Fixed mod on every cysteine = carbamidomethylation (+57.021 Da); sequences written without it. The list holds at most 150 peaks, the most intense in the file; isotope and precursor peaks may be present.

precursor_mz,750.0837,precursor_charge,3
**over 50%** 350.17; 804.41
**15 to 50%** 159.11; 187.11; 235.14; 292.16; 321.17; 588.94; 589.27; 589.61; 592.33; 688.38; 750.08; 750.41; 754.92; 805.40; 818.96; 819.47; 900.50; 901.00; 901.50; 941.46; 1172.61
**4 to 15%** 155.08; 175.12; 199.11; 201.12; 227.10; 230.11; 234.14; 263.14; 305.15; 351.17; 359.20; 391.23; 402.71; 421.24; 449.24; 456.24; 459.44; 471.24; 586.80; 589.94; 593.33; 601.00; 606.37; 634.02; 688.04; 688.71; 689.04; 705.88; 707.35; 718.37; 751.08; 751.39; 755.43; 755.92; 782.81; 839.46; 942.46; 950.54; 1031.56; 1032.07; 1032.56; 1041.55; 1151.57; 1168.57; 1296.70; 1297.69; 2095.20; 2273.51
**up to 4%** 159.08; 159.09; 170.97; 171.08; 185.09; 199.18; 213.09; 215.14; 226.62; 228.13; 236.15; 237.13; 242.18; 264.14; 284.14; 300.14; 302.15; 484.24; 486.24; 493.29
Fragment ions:
internal-TG: 159.08
a2: 159.11
internal-PD-CO: 185.09
b2: 187.11
internal-IS: 201.12
internal-PD: 213.09
internal-QV: 228.13
y2: 234.14
internal-VY-CO: 235.14
internal-VY-CO isotope: 236.15
internal-VH: 237.13
internal-LK: 242.18
internal-VY: 263.14
internal-VY isotope: 264.14
internal-YK: 292.16
y3: 321.17
b3: 350.17
b3 isotope: 351.17
internal-VYK: 391.23
y8++: 402.71
a4: 421.24
b4: 449.24
y9++: 471.24
internal-PDTGI: 484.24
internal-KQVH: 493.29
y6: 592.33
y6 isotope: 593.33
y18+++: 688.04
y7: 707.35
precursor+++: 750.08
precursor+++ isotope: 750.41
y14++: 754.92
y14++ isotope: 755.43
y14++ 2nd isotope: 755.92
y8: 804.41
y8 isotope: 805.40
b7: 839.46
y16++: 900.50
y16++ isotope: 901.00
y16++ 2nd isotope: 901.50
y9: 941.46
y9 isotope: 942.46
y18++: 1031.56
y18++ isotope: 1032.07
y18++ 2nd isotope: 1032.56
y11-NH3: 1151.57
Sequence: SVYVYKVLKQVHPDTGISSK (high)
Theoretical neutral mass: 2247.2263 Da
Precursor mass error: +1.3 ppm
Backbone bonds with an ion: 11 of 19
Precursor neutral mass: 2247.229 Da
Residues the ladder does not order: S1-V2, Y5-K6, L8-V11, T15-I17, S19-K20

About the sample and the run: The analysed material came from Homo sapiens. Sample conditions: material: urine; method: MStern blot, Q Exactive, 75 min gradient, DDA. Fragmentation used: HCD.